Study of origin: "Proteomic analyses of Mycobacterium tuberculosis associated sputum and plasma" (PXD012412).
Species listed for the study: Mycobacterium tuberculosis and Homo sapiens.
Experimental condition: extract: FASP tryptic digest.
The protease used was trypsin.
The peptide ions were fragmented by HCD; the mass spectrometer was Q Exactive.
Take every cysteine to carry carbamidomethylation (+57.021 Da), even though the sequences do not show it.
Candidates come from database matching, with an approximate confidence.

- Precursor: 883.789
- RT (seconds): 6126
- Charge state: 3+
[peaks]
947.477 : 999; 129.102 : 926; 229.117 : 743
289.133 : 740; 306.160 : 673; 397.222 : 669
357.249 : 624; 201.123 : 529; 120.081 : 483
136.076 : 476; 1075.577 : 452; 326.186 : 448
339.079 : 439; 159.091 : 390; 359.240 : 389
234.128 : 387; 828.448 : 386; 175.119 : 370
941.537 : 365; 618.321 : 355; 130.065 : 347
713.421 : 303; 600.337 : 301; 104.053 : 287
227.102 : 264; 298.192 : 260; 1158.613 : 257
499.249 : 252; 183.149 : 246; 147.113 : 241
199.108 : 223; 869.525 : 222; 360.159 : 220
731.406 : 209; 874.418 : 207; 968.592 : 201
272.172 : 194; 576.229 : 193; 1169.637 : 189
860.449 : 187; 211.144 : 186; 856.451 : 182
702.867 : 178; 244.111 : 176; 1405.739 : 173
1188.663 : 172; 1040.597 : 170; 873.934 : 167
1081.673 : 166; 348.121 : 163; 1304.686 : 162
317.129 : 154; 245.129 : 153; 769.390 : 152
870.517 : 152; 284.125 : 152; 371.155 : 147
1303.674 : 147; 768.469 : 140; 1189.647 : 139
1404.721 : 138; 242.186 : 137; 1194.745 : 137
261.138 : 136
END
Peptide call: WFPEGSKPFIYQEVIDLGGEPIK (90%)
Chemical formula: C127H185N27O35
Share of listed intensity explained: 33%
Cleavages seen: 9 of 22
From protein: Alpha-amylase 1A (AMY1A, P0DUB6)
Position in protein: 236-258
Protein's organism: Homo sapiens
Peptide ends: one end was not made by the enzyme
Order not shown by the fragments: W1-F2, P3-Q12, G18-E20, P21-I22
Assignments: {"y1 +K": 147.113, "y3 +PI": 357.249, "y6 +GGE": 600.337, "y7 +L": 713.421, "y8 +D": 828.448, "y9 +I": 941.537, "y10 +V": 1040.597, "y11 +E": 1169.637, "y21++": 1158.613, "y1-H2O": 129.102, "y2-H2O": 242.186, "a2": 306.160, "internal PEG": 284.125, "internal PEGS": 371.155, "internal PEGSK": 499.249, "immonium F": 120.081, "immonium Y": 136.076, "immonium W": 159.091}